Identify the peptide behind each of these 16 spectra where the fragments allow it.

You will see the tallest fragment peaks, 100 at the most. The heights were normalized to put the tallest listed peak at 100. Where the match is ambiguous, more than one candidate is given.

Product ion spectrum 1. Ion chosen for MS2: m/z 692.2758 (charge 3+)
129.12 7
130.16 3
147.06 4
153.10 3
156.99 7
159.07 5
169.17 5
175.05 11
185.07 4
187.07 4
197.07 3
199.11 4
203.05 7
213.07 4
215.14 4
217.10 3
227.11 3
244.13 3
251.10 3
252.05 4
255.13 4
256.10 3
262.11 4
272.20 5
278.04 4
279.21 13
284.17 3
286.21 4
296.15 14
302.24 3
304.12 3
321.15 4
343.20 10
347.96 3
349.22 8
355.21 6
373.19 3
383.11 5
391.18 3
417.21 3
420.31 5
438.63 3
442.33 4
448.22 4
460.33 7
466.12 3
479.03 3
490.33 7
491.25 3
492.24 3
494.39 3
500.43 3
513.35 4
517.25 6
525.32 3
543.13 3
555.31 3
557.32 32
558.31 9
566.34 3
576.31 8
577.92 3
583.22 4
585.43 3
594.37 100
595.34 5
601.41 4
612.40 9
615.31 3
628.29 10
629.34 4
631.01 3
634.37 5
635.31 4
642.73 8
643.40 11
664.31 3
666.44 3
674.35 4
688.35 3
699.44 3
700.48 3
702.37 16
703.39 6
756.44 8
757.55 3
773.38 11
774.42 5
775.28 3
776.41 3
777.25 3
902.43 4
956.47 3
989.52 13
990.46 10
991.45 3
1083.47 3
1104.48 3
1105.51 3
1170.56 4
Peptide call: SDVDSSSES[Phospho]ESEGAAPSTPR [0.40]; else SDVDSSSESES[Phospho]EGAAPSTPR [0.35]; else SDVDS[Phospho]SSESESEGAAPSTPR [0.10]; else SDVDSSS[Phospho]ESESEGAAPSTPR [0.10]
Assigned peaks (best match): {"y2": 272.20, "y3": 373.19, "y4": 460.33, "y5": 557.32, "y5^2+": 279.21, "y6": 628.29, "y8": 756.44, "b2": 203.05, "b4": 417.21, "b6^2+": 296.15, "y3-H2O": 355.21, "y12-H3PO4": 1170.56, "b2-H2O": 185.07, "y1 or a2": 175.05, "y5 iso1": 558.31, "y6 iso1": 629.34, "y8 iso1": 757.55}

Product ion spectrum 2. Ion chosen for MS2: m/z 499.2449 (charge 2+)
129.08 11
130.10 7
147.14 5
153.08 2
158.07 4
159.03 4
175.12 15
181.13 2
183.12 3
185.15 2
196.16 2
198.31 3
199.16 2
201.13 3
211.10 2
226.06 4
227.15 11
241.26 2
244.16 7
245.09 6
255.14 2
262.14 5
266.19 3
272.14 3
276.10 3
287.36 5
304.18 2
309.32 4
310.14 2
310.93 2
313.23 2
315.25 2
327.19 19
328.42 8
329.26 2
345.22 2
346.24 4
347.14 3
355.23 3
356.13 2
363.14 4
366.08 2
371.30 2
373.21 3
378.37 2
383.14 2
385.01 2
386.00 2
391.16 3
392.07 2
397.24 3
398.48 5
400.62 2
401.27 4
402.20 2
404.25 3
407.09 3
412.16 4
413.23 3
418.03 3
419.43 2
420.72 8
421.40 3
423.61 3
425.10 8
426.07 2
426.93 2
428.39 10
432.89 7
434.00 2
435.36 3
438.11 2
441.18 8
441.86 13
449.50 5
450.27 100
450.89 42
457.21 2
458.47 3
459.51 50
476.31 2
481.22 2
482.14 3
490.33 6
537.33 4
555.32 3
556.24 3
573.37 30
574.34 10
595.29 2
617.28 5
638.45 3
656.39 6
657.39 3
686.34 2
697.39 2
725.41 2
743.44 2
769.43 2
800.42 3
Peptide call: SRT[Phospho]PLTSR [0.98]
Formula: C37H69N14O16P
Intensity explained: 39%
Backbone bonds with an ion: 4 of 7
Residues whose order the peaks leave open: S1-T3, L5-T6
Assigned peaks: {"y1": 175.12, "y2": 262.14, "y4": 476.31, "y5": 573.37, "b3": 425.10, "y6-H3PO4": 656.39, "b2-H2O": 226.06, "b2-NH3": 227.15, "b3-H3PO4": 327.19, "b5-H3PO4": 537.33, "b5-H2O": 617.28, "b6-H3PO4": 638.45, "b7-H3PO4": 725.41, "a3": 397.24, "precursor-H3PO4^2+": 450.27, "b3 iso1": 426.07, "y5 iso1": 574.34, "y6-H3PO4 iso1": 657.39}

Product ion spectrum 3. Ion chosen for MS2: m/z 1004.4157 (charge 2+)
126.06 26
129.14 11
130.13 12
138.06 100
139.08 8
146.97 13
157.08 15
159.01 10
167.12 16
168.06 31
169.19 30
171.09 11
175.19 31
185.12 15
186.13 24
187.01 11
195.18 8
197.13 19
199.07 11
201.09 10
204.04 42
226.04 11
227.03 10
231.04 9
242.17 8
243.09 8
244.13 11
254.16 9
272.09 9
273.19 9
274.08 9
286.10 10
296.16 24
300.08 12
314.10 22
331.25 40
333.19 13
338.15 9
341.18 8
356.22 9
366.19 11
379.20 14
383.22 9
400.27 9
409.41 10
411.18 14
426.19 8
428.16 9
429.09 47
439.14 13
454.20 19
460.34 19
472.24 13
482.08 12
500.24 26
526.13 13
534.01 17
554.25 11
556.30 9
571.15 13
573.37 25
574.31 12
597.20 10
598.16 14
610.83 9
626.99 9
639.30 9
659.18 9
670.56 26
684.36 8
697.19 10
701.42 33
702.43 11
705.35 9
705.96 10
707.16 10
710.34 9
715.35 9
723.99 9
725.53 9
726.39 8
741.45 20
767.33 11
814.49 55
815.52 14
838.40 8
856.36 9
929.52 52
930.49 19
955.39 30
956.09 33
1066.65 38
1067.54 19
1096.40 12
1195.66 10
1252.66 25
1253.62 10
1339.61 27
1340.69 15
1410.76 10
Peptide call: S[Phospho]EDDAASGEHDIQIEGVR [0.99]
Formula: C77H123N24O37P
Intensity explained: 43%
Backbone bonds with an ion: 13 of 17
Residues whose order the peaks leave open: S1-D4, G16-V17
Assigned peaks: {"y1": 175.19, "y3": 331.25, "y4": 460.34, "y5": 573.37, "y6": 701.42, "y7": 814.49, "y8": 929.52, "y9": 1066.65, "y9^2+": 534.01, "y10": 1195.66, "y11": 1252.66, "y11^2+": 626.99, "y12": 1339.61, "y12^2+": 670.56, "y13": 1410.76, "y13^2+": 705.96, "y14^2+": 741.45, "b5": 598.16, "y5-NH3": 556.30, "y6-NH3": 684.36, "b2-H3PO4": 199.07, "b3-H3PO4": 314.10, "b4-H3PO4": 429.09, "b5-H3PO4": 500.24, "b6-H3PO4": 571.15, "b8-H3PO4": 715.35, "b11-H3PO4": 1096.40, "y5 iso1": 574.31, "y6 iso1": 702.43, "y7 iso1": 815.52, "y8 iso1": 930.49, "y9 iso1": 1067.54, "y11 iso1": 1253.62, "y12 iso1": 1340.69}

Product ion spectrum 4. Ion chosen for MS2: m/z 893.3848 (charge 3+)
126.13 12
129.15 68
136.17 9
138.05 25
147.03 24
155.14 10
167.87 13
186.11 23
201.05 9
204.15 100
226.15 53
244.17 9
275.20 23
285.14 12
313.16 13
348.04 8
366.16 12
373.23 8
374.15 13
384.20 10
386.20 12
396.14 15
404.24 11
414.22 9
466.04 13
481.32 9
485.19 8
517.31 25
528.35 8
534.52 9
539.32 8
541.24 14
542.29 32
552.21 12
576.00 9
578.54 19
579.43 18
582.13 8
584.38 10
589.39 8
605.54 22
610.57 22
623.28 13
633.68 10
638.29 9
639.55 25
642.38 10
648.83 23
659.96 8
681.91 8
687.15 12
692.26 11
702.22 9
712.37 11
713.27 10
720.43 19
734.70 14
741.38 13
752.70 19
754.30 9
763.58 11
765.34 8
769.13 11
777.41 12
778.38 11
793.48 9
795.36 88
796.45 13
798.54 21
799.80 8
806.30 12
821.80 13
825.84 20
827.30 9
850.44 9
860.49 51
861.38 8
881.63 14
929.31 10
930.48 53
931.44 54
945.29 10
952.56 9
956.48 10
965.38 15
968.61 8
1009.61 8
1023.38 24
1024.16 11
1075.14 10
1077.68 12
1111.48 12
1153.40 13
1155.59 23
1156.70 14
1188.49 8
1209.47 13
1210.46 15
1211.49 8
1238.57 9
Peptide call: unidentified

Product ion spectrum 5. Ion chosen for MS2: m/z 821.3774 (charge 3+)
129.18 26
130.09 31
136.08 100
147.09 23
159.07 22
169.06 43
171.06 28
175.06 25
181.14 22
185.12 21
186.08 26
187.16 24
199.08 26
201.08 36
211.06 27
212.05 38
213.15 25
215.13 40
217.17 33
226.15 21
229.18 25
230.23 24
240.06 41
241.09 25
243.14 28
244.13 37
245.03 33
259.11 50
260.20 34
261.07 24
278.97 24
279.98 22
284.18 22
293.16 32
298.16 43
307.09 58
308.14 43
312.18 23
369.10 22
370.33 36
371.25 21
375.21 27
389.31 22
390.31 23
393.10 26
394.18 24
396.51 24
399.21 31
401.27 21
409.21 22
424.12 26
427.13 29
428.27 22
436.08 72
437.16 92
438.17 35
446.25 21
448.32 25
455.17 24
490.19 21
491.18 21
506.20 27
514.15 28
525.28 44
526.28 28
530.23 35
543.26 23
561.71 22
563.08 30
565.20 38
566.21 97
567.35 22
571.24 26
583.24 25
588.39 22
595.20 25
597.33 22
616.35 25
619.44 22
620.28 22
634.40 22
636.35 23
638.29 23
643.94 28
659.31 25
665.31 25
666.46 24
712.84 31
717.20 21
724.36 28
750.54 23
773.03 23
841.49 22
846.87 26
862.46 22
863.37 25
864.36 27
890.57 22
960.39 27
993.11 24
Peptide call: unknown

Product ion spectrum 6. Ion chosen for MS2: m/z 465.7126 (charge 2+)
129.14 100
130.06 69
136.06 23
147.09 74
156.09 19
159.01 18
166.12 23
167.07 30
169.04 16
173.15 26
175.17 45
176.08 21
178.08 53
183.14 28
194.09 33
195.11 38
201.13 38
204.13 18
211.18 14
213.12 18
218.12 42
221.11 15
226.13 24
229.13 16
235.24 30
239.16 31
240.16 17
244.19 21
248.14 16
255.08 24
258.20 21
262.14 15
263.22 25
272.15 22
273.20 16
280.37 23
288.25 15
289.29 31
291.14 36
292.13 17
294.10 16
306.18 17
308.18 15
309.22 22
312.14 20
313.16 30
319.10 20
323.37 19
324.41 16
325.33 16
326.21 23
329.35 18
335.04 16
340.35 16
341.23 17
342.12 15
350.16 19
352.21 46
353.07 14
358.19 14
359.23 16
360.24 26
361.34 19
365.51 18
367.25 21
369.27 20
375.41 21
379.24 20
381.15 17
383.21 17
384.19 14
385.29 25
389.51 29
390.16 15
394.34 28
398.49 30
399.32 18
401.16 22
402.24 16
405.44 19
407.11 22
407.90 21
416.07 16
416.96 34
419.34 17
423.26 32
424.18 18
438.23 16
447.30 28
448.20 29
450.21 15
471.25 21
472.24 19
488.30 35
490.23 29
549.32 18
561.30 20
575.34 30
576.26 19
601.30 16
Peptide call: QLS[Phospho]LCSAK at M+1 [0.40]; else QLSLCS[Phospho]AK at M+1 [0.20]; else EKMS[Phospho]SLR [0.05]
Assigned peaks (best match): {"y1": 147.09, "y2": 218.12, "y1-H2O": 129.14, "a3": 381.15}

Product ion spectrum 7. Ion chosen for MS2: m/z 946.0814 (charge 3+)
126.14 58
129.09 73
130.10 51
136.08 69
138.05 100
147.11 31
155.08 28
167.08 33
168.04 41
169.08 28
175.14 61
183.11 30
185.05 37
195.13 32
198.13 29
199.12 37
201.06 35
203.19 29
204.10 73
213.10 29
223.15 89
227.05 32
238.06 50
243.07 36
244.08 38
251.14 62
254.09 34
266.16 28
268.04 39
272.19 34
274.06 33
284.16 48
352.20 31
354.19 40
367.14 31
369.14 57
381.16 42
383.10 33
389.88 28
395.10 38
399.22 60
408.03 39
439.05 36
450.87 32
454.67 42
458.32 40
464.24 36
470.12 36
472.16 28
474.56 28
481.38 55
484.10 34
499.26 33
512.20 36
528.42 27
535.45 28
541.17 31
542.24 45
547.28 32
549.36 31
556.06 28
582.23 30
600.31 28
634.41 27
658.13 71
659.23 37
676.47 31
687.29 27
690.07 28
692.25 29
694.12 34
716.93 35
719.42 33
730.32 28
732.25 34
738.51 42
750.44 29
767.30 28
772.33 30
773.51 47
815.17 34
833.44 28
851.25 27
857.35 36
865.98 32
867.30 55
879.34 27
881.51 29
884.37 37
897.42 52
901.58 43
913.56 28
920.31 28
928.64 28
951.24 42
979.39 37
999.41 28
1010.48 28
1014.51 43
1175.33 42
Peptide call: unidentified

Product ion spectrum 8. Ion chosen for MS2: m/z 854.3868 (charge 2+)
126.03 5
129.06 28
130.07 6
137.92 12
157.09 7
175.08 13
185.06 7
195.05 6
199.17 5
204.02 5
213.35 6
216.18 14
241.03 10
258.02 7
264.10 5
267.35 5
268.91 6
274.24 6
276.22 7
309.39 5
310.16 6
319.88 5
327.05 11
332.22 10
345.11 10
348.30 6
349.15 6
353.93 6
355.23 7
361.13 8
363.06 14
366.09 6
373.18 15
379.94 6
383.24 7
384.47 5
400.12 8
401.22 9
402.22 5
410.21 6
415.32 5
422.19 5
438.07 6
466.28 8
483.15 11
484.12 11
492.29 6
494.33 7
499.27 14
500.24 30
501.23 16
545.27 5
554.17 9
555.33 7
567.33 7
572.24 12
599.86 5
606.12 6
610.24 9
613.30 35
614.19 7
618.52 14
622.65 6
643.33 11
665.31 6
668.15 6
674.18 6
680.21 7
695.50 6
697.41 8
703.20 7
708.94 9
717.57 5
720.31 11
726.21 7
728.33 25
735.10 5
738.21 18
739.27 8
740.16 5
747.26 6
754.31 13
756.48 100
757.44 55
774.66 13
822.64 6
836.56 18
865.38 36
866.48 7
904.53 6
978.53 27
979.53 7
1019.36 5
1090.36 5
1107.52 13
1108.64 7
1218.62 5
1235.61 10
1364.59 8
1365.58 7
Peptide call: none found

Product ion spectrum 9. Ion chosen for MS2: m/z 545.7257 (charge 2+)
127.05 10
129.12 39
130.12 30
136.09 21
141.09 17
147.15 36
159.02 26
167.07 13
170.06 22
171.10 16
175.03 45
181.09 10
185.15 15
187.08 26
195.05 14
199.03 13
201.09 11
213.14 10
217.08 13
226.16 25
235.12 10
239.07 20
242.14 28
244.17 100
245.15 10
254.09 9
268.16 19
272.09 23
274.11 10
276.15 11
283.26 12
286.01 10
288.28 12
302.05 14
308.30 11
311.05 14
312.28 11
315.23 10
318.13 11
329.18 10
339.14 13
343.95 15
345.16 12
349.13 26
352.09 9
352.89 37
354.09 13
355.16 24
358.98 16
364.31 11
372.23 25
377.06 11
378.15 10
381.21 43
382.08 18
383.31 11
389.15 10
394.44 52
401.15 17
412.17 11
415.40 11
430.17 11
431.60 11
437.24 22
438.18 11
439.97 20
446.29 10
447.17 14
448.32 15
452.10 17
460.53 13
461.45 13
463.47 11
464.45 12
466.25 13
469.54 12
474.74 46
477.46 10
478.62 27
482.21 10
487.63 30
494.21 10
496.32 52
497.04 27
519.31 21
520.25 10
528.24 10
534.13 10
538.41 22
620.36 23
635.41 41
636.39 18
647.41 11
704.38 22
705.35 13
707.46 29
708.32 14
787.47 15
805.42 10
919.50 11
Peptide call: TS[Phospho]DSTFQPK [0.50]; else T[Phospho]SDSTFQPK [0.25]; else TSDS[Phospho]TFQPK [0.20]
Assigned peaks (best match): {"y1": 147.15, "y2": 244.17, "y3": 372.23, "y4": 519.31, "y5": 620.36, "y6": 707.46, "y1-H2O": 129.12, "y2-H2O": 226.16, "y7-NH3": 805.42, "precursor-H3PO4^2+": 496.32, "y4 iso1": 520.25, "y6 iso1": 708.32}

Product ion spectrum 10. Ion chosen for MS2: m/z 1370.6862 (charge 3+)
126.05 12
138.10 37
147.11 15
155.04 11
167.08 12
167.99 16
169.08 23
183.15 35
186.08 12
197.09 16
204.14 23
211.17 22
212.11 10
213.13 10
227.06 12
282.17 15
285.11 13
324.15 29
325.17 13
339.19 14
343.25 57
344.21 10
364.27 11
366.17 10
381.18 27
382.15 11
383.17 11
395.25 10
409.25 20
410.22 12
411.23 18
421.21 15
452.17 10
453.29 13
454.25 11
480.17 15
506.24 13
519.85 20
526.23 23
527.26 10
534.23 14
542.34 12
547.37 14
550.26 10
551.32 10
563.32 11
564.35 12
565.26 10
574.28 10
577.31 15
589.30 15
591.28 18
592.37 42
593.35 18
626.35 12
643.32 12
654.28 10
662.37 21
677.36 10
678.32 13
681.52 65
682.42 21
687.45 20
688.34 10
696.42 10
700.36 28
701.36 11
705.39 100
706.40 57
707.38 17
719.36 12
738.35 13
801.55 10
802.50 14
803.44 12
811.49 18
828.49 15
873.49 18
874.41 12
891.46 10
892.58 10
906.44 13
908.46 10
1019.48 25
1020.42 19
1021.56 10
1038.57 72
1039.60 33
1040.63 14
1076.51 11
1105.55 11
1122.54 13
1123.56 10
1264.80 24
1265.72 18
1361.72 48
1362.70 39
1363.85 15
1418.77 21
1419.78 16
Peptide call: no confident match

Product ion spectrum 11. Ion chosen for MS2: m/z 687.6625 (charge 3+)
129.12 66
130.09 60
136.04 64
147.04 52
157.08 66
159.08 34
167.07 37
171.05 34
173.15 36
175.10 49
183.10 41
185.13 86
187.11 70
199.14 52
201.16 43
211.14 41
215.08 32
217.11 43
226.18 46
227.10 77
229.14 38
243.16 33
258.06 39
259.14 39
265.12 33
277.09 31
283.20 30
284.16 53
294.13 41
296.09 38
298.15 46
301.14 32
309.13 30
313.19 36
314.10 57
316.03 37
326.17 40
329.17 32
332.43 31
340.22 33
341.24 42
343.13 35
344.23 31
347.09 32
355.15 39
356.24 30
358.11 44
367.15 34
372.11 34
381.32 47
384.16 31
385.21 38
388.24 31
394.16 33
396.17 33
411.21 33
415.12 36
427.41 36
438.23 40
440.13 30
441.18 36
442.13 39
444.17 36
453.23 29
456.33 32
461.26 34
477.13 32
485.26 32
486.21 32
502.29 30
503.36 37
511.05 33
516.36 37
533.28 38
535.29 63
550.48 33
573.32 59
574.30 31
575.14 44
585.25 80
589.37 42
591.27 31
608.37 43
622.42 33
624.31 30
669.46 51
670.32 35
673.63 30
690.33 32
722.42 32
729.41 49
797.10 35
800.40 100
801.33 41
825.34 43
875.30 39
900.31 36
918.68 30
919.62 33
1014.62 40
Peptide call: no confident match

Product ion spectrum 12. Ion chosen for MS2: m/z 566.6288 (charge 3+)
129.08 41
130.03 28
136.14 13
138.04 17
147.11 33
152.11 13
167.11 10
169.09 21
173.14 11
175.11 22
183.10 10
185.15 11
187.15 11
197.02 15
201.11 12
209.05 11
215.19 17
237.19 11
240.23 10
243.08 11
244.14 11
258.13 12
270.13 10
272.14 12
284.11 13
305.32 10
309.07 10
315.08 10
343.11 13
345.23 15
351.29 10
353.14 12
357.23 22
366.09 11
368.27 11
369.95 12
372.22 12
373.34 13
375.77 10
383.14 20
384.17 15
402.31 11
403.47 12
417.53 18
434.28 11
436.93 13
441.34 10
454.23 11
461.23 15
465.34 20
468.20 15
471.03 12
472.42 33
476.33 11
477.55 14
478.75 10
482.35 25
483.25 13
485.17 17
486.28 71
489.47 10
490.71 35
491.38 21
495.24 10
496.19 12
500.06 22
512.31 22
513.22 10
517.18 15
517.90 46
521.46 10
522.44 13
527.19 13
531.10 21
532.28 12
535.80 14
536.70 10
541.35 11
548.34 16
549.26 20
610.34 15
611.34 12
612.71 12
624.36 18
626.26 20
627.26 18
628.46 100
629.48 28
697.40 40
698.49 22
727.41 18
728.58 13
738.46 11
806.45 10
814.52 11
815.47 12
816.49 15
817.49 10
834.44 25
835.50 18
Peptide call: not identified

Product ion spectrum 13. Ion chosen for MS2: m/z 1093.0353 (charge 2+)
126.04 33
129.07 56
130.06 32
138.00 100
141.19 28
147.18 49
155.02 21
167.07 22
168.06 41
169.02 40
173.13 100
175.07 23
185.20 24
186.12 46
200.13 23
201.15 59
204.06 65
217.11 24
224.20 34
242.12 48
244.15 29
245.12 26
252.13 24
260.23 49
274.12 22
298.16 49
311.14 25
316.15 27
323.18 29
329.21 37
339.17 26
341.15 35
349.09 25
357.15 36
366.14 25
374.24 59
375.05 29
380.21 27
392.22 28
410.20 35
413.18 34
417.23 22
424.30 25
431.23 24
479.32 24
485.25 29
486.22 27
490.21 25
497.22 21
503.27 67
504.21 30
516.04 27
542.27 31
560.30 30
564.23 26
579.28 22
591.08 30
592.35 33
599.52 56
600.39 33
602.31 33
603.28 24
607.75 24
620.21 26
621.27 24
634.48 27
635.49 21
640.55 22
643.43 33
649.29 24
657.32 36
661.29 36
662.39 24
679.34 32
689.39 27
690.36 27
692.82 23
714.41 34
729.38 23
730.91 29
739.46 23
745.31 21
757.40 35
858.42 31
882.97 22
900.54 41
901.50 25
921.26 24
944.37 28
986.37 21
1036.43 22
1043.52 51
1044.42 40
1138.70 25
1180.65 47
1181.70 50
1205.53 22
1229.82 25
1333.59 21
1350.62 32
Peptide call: TVS[Phospho]PGSVSPIHGQGQAVENLK [0.85]; else TVSPGS[Phospho]VSPIHGQGQAVENLK [0.10]
Formula: C90H150N27O34P
Intensity explained: 22%
Backbone bonds with an ion: 10 of 20
Residues whose order the peaks leave open: T1-V2, S3-V7, S8-I10, G12-Q13, G14-A16
Assigned peaks (best match): {"y1": 147.18, "y2": 260.23, "y3": 374.24, "y4": 503.27, "y5": 602.31, "y8": 858.42, "y10": 1043.52, "y11": 1180.65, "y14^2+": 739.46, "b2": 201.15, "y1-H2O": 129.07, "y2-H2O": 242.12, "y4-H2O": 485.25, "b5-H3PO4": 424.30, "a2": 173.13}

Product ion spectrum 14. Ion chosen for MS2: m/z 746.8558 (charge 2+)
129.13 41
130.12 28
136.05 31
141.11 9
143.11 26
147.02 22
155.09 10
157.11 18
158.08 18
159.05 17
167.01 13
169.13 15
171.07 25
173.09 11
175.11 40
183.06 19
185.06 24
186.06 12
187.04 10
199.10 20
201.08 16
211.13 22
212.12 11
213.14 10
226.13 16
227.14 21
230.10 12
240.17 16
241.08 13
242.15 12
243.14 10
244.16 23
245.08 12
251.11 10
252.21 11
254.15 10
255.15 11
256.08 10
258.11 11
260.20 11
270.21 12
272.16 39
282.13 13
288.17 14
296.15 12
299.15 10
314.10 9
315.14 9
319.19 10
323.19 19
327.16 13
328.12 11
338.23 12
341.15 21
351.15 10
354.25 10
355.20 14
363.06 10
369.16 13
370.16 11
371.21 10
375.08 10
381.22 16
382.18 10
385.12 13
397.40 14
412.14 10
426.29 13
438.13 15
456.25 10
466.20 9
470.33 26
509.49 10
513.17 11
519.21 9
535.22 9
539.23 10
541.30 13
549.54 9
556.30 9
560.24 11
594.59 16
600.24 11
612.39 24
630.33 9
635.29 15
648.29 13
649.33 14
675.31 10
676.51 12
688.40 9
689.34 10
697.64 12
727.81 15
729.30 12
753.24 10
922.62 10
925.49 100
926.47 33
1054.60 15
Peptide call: AVS[Phospho]TEPTDAAVVPR [0.50]; else AVST[Phospho]EPTDAAVVPR [0.45]
Assigned peaks (best match): {"y1": 175.11, "y2": 272.16, "y3": 371.21, "y4": 470.33, "y5": 541.30, "y6": 612.39, "y9": 925.49, "y10": 1054.60, "b2": 171.07, "b3": 338.23, "y1-H2O": 157.11, "y2-H2O": 254.15, "y2-NH3": 255.15, "b3-H3PO4": 240.17, "b4-H3PO4": 341.15, "a2": 143.11, "y9 iso1": 926.47}

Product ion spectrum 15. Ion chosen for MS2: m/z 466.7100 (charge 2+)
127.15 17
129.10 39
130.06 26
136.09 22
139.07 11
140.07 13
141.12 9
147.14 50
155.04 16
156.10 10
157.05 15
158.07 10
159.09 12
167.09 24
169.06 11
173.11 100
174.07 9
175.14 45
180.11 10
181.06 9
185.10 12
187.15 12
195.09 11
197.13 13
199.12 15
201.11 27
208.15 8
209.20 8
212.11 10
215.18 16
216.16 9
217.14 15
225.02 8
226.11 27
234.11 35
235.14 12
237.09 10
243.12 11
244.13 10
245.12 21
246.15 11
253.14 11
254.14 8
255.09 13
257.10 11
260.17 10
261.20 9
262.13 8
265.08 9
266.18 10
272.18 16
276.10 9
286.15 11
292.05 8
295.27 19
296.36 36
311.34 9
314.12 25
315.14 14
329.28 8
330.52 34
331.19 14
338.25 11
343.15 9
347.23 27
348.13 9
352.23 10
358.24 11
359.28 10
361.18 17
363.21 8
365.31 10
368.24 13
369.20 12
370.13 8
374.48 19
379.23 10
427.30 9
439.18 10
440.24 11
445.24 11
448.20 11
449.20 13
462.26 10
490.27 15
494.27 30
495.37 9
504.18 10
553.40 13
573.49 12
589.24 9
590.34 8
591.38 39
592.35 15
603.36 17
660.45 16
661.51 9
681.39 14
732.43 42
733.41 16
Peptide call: SSS[Phospho]PFLSK [0.90]
Formula: C38H62N9O16P
Intensity explained: 25%
Backbone bonds with an ion: 5 of 7
Residues whose order the peaks leave open: S7-K8
Assigned peaks: {"y2": 234.11, "y3": 347.23, "y4": 494.27, "y5": 591.38, "y5^2+": 296.36, "b2": 175.14, "b4": 439.18, "y1-H2O": 129.10, "y2-NH3": 217.14, "y3-H2O": 329.28, "b2-H2O": 157.05, "a3": 314.12, "y1 or a2": 147.14, "y4 iso1": 495.37, "y5 iso1": 592.35}

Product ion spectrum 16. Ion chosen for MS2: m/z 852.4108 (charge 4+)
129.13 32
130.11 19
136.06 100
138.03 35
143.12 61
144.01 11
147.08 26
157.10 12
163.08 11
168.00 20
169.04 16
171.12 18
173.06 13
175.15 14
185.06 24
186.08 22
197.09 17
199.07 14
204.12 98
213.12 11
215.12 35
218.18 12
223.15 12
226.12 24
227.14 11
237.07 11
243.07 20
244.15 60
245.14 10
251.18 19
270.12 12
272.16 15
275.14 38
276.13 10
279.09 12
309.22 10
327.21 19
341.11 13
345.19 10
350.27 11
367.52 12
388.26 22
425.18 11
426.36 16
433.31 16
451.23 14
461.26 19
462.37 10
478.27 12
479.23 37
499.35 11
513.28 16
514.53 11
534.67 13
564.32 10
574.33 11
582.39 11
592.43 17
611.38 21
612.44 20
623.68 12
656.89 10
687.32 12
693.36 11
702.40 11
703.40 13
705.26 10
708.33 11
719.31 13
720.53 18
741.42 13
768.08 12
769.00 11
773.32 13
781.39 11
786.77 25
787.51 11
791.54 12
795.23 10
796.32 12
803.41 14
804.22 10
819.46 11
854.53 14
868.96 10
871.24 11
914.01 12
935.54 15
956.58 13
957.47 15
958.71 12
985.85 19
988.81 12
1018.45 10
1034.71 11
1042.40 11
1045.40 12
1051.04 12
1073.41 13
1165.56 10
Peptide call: none found

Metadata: Sample from Mus musculus. The mass spectrometer was Orbitrap Fusion Lumos. Fragment tolerance: 0.5 m/z.